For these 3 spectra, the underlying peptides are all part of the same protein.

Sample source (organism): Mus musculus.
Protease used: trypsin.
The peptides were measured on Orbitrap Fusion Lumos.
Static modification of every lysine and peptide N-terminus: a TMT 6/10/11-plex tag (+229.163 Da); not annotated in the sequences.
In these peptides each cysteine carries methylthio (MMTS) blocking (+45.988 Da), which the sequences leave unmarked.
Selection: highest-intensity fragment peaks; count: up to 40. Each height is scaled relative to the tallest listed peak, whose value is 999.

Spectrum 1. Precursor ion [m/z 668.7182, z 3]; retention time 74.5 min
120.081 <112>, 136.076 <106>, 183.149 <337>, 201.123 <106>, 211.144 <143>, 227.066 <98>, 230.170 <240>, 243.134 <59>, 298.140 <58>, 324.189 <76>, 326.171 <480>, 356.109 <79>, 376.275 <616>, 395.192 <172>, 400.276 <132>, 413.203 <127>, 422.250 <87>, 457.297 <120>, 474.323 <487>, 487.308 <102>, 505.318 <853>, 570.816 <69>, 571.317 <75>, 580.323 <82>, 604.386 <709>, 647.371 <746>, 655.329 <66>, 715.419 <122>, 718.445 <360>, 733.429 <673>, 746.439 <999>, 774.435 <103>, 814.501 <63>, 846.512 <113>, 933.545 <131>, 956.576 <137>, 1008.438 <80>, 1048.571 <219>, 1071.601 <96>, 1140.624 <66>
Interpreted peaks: b5 746.439, y2 505.318, b4 647.371, y3 604.386, y4 733.429, y1 376.275, internal-PID 326.171, a5 718.445, internal-PI-CO 183.149, whole tag 230.170, y7 1048.571, internal-PI 211.144, b7 956.576, b2 400.276, y6 933.545, internal-PIDS 413.203, y4-H2O 715.419, b3 457.297, y5 846.512, internal-SL 201.123, y11^2+ 774.435, y2-H2O 487.308, b8 1071.601, b9-H2O 1140.624, internal-PIDSLE 655.329, internal-LE 243.134
Sequence: GIGW(+3.99)VPIDSLEVEK, very likely

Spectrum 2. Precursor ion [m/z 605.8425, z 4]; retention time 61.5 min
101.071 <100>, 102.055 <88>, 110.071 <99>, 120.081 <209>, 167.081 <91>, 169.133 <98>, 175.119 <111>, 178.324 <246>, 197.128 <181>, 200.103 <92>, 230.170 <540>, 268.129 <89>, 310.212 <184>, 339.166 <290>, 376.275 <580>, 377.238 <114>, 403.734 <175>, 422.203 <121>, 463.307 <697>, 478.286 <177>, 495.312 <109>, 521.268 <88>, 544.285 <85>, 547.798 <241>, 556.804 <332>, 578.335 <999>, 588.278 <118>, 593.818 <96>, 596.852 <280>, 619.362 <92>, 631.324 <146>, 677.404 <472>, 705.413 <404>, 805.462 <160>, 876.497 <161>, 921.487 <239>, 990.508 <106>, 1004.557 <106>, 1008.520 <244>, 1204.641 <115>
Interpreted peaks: y3 578.335, y2 463.307, y1 376.275, whole tag 230.170, y4 677.404, b4 705.413, b7 1008.520, b6 921.487, imm. F 120.081, internal-PVL 310.212, internal-PV 197.128, b2 478.286, y6 876.497, y5 805.462, b9 1204.641, b1 377.238, b7-H2O 990.508, y7 1004.557, imm. Q 101.071, internal-PV-CO 169.133, internal-QA 200.103
Sequence: FTQVTDSPVLVQAQVN(+0.98)SK, near certain

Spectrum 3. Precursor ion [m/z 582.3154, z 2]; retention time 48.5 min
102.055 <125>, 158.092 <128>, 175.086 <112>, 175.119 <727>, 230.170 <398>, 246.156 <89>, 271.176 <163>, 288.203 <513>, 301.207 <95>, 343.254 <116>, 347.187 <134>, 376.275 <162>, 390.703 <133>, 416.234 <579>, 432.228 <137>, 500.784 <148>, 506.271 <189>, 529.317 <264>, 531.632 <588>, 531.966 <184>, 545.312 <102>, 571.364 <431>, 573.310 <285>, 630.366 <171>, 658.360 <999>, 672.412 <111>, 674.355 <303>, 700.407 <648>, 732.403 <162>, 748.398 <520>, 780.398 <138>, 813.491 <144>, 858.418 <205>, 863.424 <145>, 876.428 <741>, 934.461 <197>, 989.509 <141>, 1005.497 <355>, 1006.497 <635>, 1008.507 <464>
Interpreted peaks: b4 658.360, b5 876.428, y1 175.119, b2 416.234, y5 748.398, y2 288.203, whole tag 230.170, p-H2O^2+ 573.310, b3 529.317, b5-H2O 858.418, y3 506.271, a4 630.366, y2-NH3 271.176, y6 863.424, b6 989.509, y1-NH3 158.092, imm. E 102.055, b1 301.207
Sequence: ADLEW(+31.99)LR, very likely

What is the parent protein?
Nebulin (Neb, A0A571BF58).